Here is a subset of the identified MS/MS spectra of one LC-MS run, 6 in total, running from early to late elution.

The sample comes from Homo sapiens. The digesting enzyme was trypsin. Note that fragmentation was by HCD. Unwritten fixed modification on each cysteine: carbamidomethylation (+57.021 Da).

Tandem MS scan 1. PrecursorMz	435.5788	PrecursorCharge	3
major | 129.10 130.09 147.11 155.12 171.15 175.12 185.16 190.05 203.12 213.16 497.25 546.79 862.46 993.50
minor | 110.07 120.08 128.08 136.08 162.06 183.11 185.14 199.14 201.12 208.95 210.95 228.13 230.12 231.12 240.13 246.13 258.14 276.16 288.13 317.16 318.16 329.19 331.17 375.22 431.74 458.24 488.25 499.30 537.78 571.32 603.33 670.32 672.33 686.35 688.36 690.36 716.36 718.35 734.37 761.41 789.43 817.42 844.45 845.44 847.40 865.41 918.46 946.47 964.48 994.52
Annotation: y1 +K = 147.11, y2 +E = 276.16, y3 +V = 375.22, y6 +TRE = 761.41, y7 +T = 862.46, y7 2+ = 431.74, y8 +M = 993.50, y8 2+ = 497.25, y9 2+ +V = 546.79, y10 2+ +I = 603.33, b2 +VI = 213.16, y1-H2O = 129.10, y1-NH3 = 130.09, y2-H2O = 258.14, y7-H2O = 844.45, y7-NH3 = 845.44, y8-H2O 2+ = 488.25, y9-H2O 2+ = 537.78, a2 = 185.16, int. VM-CO = 203.12, int. VM = 231.12
Sequence: VIVMTTREVEK [high]
Theoretical neutral mass: 1303.7170 Da
Precursor error: -1.8 ppm
Intensity explained: 52%
Source protein: Tyrosine-protein phosphatase non-receptor type 6 (PTPN6, P29350)
Species: Homo sapiens

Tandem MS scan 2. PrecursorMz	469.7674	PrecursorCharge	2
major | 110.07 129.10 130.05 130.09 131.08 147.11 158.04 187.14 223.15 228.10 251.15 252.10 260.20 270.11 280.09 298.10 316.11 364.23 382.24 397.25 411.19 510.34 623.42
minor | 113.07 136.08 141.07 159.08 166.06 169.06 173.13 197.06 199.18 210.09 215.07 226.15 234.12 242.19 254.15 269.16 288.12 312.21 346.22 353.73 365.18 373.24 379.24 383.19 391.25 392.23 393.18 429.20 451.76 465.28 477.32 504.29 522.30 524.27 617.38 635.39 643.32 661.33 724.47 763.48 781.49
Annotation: y1 +K = 147.11, y2 +L = 260.20, y3 +H = 397.25, y4 +I = 510.34, y5 +I = 623.42, y5 2+ = 312.21, y6 +T = 724.47, y7 +G = 781.49, y7 2+ = 391.25, b1 +(+42.01)-D = 158.04, b2 +G = 215.07, b3 +T = 316.11, b4 +I = 429.20, y1-H2O = 129.10, y1-NH3 = 130.09, y2-H2O = 242.19, y3-H2O = 379.24, y6-H2O 2+ = 353.73, y7-H2O = 763.48, y7-H2O 2+ = 382.24, b2-H2O = 197.06, b3-H2O = 298.10, b4-H2O = 411.19, b5-H2O = 524.27, b6-H2O = 661.33, a1 = 130.05, a3 = 288.12, int. GT-CO = 131.08, int. GT-H2O = 141.07, int. GT = 159.08, int. IH-CO = 223.15, int. IH = 251.15, int. IIH = 364.23, int. TIIH = 465.28, int. IIHL = 477.32, immonium H = 110.07
Sequence: (+42.01)-DGTIIHLK [high]
Theoretical neutral mass: 937.5233 Da
Precursor error: -3.2 ppm
Intensity explained: 74%
Source protein: Tyrosine-protein phosphatase non-receptor type 6 (PTPN6, P29350)
Species: Homo sapiens

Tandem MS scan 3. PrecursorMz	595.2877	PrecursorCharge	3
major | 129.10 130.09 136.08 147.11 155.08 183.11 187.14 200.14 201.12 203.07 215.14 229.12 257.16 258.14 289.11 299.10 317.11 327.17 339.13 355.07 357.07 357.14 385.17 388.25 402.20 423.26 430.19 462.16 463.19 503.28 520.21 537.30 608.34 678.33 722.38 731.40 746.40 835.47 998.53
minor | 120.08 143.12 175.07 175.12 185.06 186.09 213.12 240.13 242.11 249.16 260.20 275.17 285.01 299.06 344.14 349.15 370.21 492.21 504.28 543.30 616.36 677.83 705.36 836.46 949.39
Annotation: y1 +K = 147.11, y2 +I = 260.20, y3 +Y = 423.26, y4 +N = 537.30, y5 +A = 608.34, y6 +N = 722.38, y7 +I = 835.47, y8 +Y = 998.53, y12 2+ = 677.83, b2 +DS = 203.07, b3 +N = 317.11, b4 +I = 430.19, b9 = 949.39, y1-H2O = 129.10, y1-NH3 = 130.09, y6-NH3 = 705.36, b2-H2O = 185.06, b3-H2O = 299.10, a2 = 175.07, a3 = 289.11, a4 = 402.20, int. PG = 155.08, int. NA = 186.09, int. PGS = 242.11, int. ANY = 349.15, int. PGSD = 357.14, int. NANY = 463.19, int. PGSDY = 520.21, immonium Y = 136.08, y12 2+ isotope = 678.33
Sequence: DSNIPGSDYINANYIK [high]
Theoretical neutral mass: 1782.8424 Da
Precursor error: -0.7 ppm
Intensity explained: 59%
Source protein: Tyrosine-protein phosphatase non-receptor type 6 (PTPN6, P29350)
Species: Homo sapiens

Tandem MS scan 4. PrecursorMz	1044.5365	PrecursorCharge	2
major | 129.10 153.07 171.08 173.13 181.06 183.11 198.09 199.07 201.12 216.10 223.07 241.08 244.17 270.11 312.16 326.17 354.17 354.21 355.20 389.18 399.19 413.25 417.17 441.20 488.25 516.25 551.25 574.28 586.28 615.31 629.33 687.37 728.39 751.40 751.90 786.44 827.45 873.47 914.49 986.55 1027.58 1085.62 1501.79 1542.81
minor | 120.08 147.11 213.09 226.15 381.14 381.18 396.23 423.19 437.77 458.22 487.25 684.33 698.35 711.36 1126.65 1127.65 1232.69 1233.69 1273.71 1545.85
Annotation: y1 +K = 147.11, y2 +P = 244.17, y4 +DQ = 487.25, y5 +S = 574.28, y6 +L = 687.37, y7 +V = 786.44, y8 +S = 873.47, y9 +L = 986.55, y10 +V = 1085.62, y11 +F = 1232.69, y14 +PGD = 1501.79, y14 2+ = 751.40, y1-H2O = 129.10, y2-H2O = 226.15, y3-H2O = 354.21, y3-NH3 = 355.20, b2-H2O = 241.08, b3-H2O = 354.17, b4-H2O = 441.20, int. PGD = 270.11, int. PGDF = 417.17, int. PGDFV = 516.25, int. PGDFVL = 629.33, immonium F = 120.08, y14 2+ isotope = 751.90, y11 isotope = 1233.69
Sequence: (+42.01)-ESLSQPGDFVLSVLSDQPK [fairly high]
Theoretical neutral mass: 2087.0423 Da
Precursor error: +7.7 ppm
Intensity explained: 44%
Source protein: Tyrosine-protein phosphatase non-receptor type 6 (PTPN6, P29350)
Species: Homo sapiens

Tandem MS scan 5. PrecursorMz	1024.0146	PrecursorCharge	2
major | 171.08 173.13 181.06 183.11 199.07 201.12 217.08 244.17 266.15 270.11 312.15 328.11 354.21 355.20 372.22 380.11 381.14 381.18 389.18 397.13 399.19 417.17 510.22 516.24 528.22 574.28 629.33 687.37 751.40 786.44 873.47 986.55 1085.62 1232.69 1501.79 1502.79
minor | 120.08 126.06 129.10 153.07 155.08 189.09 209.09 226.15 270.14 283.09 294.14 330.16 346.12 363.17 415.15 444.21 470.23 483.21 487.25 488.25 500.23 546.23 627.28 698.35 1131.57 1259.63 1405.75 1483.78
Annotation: y2 +PK = 244.17, y3 +Q = 372.22, y4 +D = 487.25, y5 +S = 574.28, y6 +L = 687.37, y7 +V = 786.44, y8 +S = 873.47, y9 +L = 986.55, y10 +V = 1085.62, y11 +F = 1232.69, y14 +PGD = 1501.79, y14 2+ = 751.40, b2 +ES = 217.08, b3 +L = 330.16, b5 +SQ(+0.98) = 546.23, y1-H2O = 129.10, y2-H2O = 226.15, y3-H2O = 354.21, y3-NH3 = 355.20, y14-H2O = 1483.78, b2-H2O = 199.07, b3-H2O = 312.15, b4-H2O = 399.19, a2 = 189.09, int. PG = 155.08, int. SL-CO = 173.13, int. SL-H2O = 183.11, int. SL = 201.12, int. PGD = 270.11, int. PGDF = 417.17, int. LSDQ = 444.21, int. PGDFV = 516.24, int. PGDFVL = 629.33, immonium F = 120.08, y14 isotope = 1502.79
Sequence: ESLSQ(+0.98)PGDFVLSVLSDQPK [high]
Theoretical neutral mass: 2046.0157 Da
Precursor error: -0.5 ppm
Intensity explained: 74%
Source protein: Tyrosine-protein phosphatase non-receptor type 6 (PTPN6, P29350)
Species: Homo sapiens

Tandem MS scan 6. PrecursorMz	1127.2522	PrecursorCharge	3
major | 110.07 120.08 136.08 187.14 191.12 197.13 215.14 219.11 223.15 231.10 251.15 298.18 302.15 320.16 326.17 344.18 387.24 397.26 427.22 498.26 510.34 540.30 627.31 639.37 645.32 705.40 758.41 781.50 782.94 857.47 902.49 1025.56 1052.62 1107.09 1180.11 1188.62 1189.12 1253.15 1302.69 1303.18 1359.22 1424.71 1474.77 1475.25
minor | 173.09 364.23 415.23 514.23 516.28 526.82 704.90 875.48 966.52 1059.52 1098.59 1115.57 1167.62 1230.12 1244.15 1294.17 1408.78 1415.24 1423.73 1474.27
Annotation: y3 +HLK = 397.26, y4 +I = 510.34, y7 +GTI = 781.50, y9 +RD = 1052.62, y9 2+ = 526.82, y12 +LQD = 1408.78, y12 2+ = 704.90, y14 2+ +GV = 782.94, y18 2+ = 1025.56, y19 2+ +Y = 1107.09, y20 2+ +Y = 1188.62, y21 2+ +E = 1253.15, y22 2+ +V = 1302.69, y23 2+ +L = 1359.22, y24 2+ +E = 1423.73, y25 2+ +T = 1474.27, b2 +FA = 219.11, b3 +T = 320.16, b8 = 875.48, y16-NH3 2+ = 902.49, y17-NH3 2+ = 966.52, y19-NH3 2+ = 1098.59, y20-NH3 2+ = 1180.11, y21-H2O 2+ = 1244.15, y22-NH3 2+ = 1294.17, y24-NH3 2+ = 1415.24, b3-H2O = 302.15, b4-H2O = 415.23, b5-H2O = 516.28, b6-H2O = 645.32, b7-H2O = 758.41, b8-H2O = 857.47, a2 = 191.12, int. AT = 173.09, int. TL-CO = 187.14, int. TL-H2O = 197.13, int. TL = 215.14, int. IH-CO = 223.15, int. TE = 231.10, int. IH = 251.15, int. IIH = 364.23, immonium H = 110.07, immonium F = 120.08, immonium Y = 136.08, y12 2+ isotope = 705.40, y20 2+ isotope = 1189.12, y25 2+ isotope = 1474.77
Sequence: FATLTELVEYYTQQQGVLQDRDGTIIHLK [high]
Theoretical neutral mass: 3378.7460 Da
Precursor error: -3.3 ppm
Intensity explained: 79%
Source protein: Tyrosine-protein phosphatase non-receptor type 6 (PTPN6, P29350)
Species: Homo sapiens